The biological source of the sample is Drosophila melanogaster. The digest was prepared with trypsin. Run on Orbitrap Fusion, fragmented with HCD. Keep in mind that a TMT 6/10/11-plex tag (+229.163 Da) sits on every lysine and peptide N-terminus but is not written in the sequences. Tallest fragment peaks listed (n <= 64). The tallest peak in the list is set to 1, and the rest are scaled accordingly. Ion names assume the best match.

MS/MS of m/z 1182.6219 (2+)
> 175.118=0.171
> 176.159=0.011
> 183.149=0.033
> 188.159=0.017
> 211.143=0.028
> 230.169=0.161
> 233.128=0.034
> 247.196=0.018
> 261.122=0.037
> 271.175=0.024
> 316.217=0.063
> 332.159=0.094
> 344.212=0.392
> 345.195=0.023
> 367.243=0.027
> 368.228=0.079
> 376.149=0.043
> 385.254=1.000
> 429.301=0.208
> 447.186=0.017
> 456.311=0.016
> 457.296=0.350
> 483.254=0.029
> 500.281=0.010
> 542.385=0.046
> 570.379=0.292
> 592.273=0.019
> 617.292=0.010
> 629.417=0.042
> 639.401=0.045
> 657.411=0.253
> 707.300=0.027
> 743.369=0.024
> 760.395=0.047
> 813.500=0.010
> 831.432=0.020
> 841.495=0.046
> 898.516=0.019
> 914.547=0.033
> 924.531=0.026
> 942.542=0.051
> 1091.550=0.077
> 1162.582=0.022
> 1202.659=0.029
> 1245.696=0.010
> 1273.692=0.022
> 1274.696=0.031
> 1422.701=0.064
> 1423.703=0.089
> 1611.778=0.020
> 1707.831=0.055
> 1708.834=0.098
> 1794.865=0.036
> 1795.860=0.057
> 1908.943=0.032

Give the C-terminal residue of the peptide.
R, that is, arginine.

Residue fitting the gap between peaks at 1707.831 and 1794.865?
Peak-to-peak difference 87.034; matches serine (S), residue mass 87.032.

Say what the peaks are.
175.12 → y(1)+ +R
385.25 → y(3)+ +PL
500.28 → y(4)+ +D
760.40 → y(6)+ +PY
831.43 → y(7)+ +A
1091.55 → y(9)+ +PY
1162.58 → y(10)+ +A
1422.70 → y(12)+ +PY
1707.83 → y(15)+ +PST
1794.87 → y(16)+ +S
344.21 → b(1)+ +N
457.30 → b(2)+ +I
570.38 → b(3)+ +L
657.41 → b(4)+ +S
841.50 → b(6)+ +PS
942.54 → b(7)+ +T
1202.66 → b(9)+ +PY
1273.69 → b(10)+ +A
271.18 → y(2)-NH3+
367.24 → y(3)-H2O+
368.23 → y(3)-NH3+
483.25 → y(4)-NH3+
743.37 → y(6)-NH3+
639.40 → b(4)-H2O+
924.53 → b(7)-H2O+
316.22 → a(1)+
429.30 → a(2)+
542.39 → a(3)+
629.42 → a(4)+
813.50 → a(6)+
914.55 → a(7)+
1245.70 → a(10)+
183.15 → int(PL-CO)
211.14 → int(PL)
233.13 → int(PY-CO)
261.12 → int(PY)
332.16 → int(PYA)
376.15 → int(PYD)
447.19 → int(APYD)
592.27 → int(PYAPY)
617.29 → int(PSTPYA)
707.30 → int(PYAPYD)
230.17 → intact tag
1274.70 → b(10)+ isotope
1423.70 → y(12)+ isotope
1708.83 → y(15)+ isotope
1795.86 → y(16)+ isotope

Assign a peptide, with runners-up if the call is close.
- NILSPSTPYAPYAPYDPLR	99%

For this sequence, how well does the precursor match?
Theoretical m/z = 1182.6255, thus error = -3.0 ppm.

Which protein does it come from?
Kinesin heavy chain 73, isoform E (Khc-73, A0A0B4KFR5), residues 620 to 638 (other genes whose proteins hold it: 1).

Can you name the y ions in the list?
y1, y3, y4, y6, y7, y9, y10, y12, y15 and y16.